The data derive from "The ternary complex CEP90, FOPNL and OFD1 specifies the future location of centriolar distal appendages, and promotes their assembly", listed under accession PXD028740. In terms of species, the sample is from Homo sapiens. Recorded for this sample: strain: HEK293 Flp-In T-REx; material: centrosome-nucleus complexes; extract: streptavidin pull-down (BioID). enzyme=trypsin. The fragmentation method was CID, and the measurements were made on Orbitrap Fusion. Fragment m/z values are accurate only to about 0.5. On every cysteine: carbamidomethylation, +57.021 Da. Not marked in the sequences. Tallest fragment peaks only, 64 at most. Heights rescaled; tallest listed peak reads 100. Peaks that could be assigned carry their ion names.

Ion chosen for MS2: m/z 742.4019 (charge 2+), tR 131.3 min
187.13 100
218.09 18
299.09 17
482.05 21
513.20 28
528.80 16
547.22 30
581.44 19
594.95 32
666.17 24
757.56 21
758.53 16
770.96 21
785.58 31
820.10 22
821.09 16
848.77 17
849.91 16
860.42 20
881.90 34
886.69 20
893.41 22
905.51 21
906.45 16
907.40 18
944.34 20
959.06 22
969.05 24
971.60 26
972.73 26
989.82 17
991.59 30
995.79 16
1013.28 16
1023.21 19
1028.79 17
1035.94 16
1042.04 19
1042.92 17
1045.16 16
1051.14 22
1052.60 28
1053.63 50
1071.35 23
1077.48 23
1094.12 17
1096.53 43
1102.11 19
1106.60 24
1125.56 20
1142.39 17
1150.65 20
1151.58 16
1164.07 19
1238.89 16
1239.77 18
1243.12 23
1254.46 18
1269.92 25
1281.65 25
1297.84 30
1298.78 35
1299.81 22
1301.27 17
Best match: not identified
Measured neutral mass: 1482.789 Da